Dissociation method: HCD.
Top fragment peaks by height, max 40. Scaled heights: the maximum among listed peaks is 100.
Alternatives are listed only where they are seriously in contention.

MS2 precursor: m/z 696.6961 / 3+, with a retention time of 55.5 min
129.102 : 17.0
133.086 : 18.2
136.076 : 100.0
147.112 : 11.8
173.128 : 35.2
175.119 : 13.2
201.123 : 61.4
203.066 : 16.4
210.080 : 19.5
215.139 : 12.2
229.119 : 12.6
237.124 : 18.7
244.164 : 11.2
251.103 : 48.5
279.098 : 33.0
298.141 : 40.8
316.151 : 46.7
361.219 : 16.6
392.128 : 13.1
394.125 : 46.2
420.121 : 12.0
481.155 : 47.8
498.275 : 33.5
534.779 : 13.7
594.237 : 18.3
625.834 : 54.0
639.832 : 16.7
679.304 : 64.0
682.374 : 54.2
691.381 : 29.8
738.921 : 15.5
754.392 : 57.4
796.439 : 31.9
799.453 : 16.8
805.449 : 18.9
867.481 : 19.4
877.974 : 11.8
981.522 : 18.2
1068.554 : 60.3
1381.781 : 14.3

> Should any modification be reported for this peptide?
No, none.

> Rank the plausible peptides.
* LSDYDILSLSNIQQHSVR - confident, 99%

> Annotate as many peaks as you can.
136.076: immonium Y, 173.128: a2, 175.119: y1, 201.123: b2, 203.066: int SD, 229.119: int DI, 251.103: int DY-28, 279.098: int DY, 298.141: b3-18, 316.151: b3, 361.219: y3, 394.125: int DYD, 481.155: int SDYD, 498.275: y4, 534.779: y9^2, 594.237: b5, 625.834: y11-18^2, 682.374: y12-18^2, 691.381: y12^2, 738.921: y13-18^2, 754.392: y6, 796.439: y14-18^2, 867.481: y7, 877.974: y15-18^2, 981.522: y8, 1068.554: y9